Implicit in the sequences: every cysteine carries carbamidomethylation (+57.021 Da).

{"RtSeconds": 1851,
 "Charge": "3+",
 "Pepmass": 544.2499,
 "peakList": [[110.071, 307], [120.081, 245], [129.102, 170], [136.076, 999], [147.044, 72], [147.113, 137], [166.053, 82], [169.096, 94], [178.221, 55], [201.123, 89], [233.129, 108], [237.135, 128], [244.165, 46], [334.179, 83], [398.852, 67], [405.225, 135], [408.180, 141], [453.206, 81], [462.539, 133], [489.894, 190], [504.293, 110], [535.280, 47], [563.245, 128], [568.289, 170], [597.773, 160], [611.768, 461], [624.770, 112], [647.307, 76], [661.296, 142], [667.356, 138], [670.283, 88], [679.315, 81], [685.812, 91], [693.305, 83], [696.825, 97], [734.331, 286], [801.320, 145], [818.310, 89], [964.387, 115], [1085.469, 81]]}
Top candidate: YPAVHVYMDGDHVAG
How sure: very high
Modifications: none
Calculated monoisotopic mass: 1629.7246 Da
Intensity explained: 56%
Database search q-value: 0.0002
Measured neutral mass: 1629.728 Da
Order taken from the database: A3-H5, D9-D11, V13-G15
Ions assigned:
- imm Y, 136.076
- imm H, 110.071
- y14++, 734.331
- y14+++, 489.894
- b5, 568.289
- y8, 801.320
- b6, 667.356
- PAVH internal, 405.225
- VH internal, 237.135
- y9, 964.387
- b11++, 624.770
- PAVHV internal, 504.293
- a2, 233.129
- PA internal, 169.096
- y13++, 685.812
- y7, 670.283
- b12++, 693.305
- b6++, 334.179

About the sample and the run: Conditions of this sample: run type: standard; material: synthetic tryptic peptide pool. The instrument in this experiment was Orbitrap Fusion ETD; ions were fragmented by HCD. These are synthetic peptides, not a digest.